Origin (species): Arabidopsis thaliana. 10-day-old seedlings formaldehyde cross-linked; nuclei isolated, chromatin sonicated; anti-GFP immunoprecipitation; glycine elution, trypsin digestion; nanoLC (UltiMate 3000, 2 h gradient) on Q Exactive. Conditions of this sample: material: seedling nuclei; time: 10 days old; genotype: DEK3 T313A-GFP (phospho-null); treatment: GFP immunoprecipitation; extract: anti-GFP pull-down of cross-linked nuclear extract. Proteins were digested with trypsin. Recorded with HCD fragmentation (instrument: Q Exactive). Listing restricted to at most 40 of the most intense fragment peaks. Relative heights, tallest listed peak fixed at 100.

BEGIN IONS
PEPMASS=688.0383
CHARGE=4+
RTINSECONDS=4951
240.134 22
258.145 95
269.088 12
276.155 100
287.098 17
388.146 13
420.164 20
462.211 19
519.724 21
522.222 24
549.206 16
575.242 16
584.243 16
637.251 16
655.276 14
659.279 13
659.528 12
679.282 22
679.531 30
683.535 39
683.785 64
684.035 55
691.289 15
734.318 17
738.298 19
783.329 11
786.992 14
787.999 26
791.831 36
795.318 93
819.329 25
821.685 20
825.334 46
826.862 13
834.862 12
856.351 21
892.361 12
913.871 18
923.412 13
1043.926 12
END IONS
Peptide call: DGNTGDIKEEGTLVDEDKGTDMDEK, carrying a calcium ion in place of two protons (+37.947 Da) at an undetermined site
P(correct): 90%
Matched peaks: y(2)-H2O (258.145) | b(3)-H2O (269.088) | y(2) (276.155) | b(3) (287.098) | b(4) (388.146) | b(8)++ (420.164) | y(8)++ (462.211) | y(9)++ (519.724) | y(4) (522.222) | b(10)++ (549.206) | y(10)-H2O++ (575.242) | y(10)++ (584.243) | y(5) (637.251) | y(24)++++ (659.279) | y(24)++++ isotope (659.528) | parent-H2O++++ (683.535) | parent-NH3++++ (683.785) | parent-NH3++++ isotope (684.035) | y(12)++ (691.289) | b(14)++ (734.318) | y(6) (738.298) | b(22)+++ (786.992) | y(21)+++ (787.999) | b(15)++ (791.831) | y(7) (795.318) | y(22)+++ (821.685) | b(23)+++ (825.334) | y(15)++ (826.862) | b(16)++ (856.351) | b(17)++ (913.871) | y(8) (923.412)